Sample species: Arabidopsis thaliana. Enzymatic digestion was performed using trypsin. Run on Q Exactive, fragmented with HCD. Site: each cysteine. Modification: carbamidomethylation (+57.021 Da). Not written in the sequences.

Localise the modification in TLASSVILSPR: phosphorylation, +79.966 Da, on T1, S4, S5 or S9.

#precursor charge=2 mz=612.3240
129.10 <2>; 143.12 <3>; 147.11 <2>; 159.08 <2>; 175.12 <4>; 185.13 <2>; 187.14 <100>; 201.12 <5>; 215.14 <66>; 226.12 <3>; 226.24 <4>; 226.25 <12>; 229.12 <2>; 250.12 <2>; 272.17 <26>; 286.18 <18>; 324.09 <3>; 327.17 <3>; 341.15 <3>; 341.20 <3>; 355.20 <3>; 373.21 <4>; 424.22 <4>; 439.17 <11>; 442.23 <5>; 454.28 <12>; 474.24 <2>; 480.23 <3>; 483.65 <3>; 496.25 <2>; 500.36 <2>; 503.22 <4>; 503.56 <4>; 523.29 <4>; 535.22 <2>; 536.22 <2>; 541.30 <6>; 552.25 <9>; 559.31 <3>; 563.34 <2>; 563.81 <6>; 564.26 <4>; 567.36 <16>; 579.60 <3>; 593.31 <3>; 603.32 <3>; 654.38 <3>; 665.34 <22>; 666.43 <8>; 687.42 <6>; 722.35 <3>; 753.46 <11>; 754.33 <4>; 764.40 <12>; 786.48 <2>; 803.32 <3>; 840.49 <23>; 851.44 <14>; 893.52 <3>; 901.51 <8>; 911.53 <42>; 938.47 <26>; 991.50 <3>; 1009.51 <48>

Judged by y3 at 439.17, y5 at 665.34 and y6 at 764.40, the fit is to S9 and not to S5. The ions y5 at 665.34, y6 at 764.40 and y7 at 851.44 fit S9 and not S4. Looking at b2 at 215.14, y8 at 938.47 and y9 at 1009.51, the match is with S9, not with T1. The modified residue is S9: TLASSVILS[Phospho]PR.

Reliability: 99%
Fragment matches:
187.14  a2
215.14  b2
1009.51  y9
911.53  y9-H3PO4
938.47  y8
272.17  y2
840.49  y8-H3PO4
665.34  y5
286.18  b3
567.36  y5-H3PO4
851.44  y7
454.28  y4-H3PO4
764.40  y6
439.17  y3
753.46  y7-H3PO4
552.25  y4
666.43  y6-H3PO4
541.30  b6-H2O
442.23  b5-H2O
373.21  b4
175.12  y1
991.50  y9-H2O
341.20  y3-H3PO4
603.32  precursor-H2O^2
559.31  b6
355.20  b4-H2O
654.38  b7-H2O
159.08  internal-AS
563.34  precursor-H3PO4^2
185.13  internal-LA
496.25  y9-H2O^2